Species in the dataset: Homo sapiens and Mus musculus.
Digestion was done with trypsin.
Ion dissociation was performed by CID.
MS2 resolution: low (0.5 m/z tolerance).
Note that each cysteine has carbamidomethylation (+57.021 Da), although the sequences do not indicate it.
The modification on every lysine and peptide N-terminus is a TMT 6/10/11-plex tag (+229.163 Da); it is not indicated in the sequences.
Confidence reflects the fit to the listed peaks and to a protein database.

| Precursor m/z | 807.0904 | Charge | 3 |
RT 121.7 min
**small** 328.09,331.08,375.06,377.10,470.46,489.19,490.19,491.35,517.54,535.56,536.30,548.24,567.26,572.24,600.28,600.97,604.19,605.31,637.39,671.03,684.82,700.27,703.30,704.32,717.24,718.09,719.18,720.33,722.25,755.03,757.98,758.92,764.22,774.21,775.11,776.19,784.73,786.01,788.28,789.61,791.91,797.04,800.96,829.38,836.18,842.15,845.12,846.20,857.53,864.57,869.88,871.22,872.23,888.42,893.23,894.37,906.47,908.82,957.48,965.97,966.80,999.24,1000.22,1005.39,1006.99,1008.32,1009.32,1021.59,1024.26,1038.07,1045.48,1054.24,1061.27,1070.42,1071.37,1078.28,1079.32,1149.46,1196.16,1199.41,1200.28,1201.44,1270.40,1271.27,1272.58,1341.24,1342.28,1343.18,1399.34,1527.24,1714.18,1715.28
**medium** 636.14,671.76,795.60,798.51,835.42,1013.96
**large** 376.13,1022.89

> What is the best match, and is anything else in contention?
1) TPGSWLQAEAAGQSSDDIK	0.99

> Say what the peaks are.
* 331.08 = b1
* 376.13 = y1
* 377.10 = y1 M+1
* 489.19 = y2
* 572.24 = b4
* 604.19 = y3
* 605.31 = y3 M+1
* 636.14 = b10++
* 671.76 = b11++
* 700.27 = b12++
* 788.28 = y5-H2O
* 798.51 = b14-H2O++
* 893.23 = y6
* 965.97 = b17++
* 1013.96 = b18-NH3++ or b18-H2O++
* 1022.89 = b18++
* 1070.42 = b8
* 1071.37 = b8 M+1
* 1149.46 = y9
* 1199.41 = b9